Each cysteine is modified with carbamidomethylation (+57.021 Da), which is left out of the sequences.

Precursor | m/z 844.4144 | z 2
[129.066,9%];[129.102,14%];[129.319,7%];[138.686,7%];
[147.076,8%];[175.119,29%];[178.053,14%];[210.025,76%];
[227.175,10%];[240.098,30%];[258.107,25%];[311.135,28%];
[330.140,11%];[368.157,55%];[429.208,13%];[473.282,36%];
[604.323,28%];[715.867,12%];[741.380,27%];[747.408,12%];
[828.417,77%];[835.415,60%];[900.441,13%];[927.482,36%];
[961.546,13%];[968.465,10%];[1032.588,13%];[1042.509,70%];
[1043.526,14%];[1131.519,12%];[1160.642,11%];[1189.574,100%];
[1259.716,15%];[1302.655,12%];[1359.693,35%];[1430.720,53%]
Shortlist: {"EQAGLFDVSHMGQIR": "99%"}
Modifications: none
Calculated mass: 1686.8148 Da
Precursor error: -0.3 ppm
From protein: aminomethyltransferase (gcvT2, Q9I140)
Observed mass: 1686.814 Da
Order not fixed by the main ion series: E1-Q2, G12-I14
Labelled peaks:
[129.066,9%] <internal-AG>;[129.102,14%] <unknown>;[129.319,7%] <unknown>;[138.686,7%] <unknown>;
[147.076,8%] <unknown>;[175.119,29%] <y1+>;[178.053,14%] <unknown>;[210.025,76%] <unknown>;
[227.175,10%] <unknown>;[240.098,30%] <b2-H2O+>;[258.107,25%] <b2+>;[311.135,28%] <b3-H2O+>;
[330.140,11%] <unknown>;[368.157,55%] <b4-H2O+>;[429.208,13%] <unknown>;[473.282,36%] <y4+>;
[604.323,28%] <y5+>;[715.867,12%] <y13++>;[741.380,27%] <y6+>;[747.408,12%] <unknown>;
[828.417,77%] <y7+>;[835.415,60%] <parent-H2O++>;[900.441,13%] <unknown>;[927.482,36%] <y8+>;
[961.546,13%] <unknown>;[968.465,10%] <unknown>;[1032.588,13%] <unknown>;[1042.509,70%] <y9+>;
[1043.526,14%] <unknown>;[1131.519,12%] <unknown>;[1160.642,11%] <unknown>;[1189.574,100%] <y10+>;
[1259.716,15%] <unknown>;[1302.655,12%] <y11+>;[1359.693,35%] <y12+>;[1430.720,53%] <y13+>

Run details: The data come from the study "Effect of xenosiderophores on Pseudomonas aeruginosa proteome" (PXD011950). Sample species: Pseudomonas aeruginosa PAO1. Conditions of this sample: strain: PAO1; material: cell lysate; medium: iron-starvation medium. Enzyme used for proteolysis: trypsin. Spectra from Q Exactive.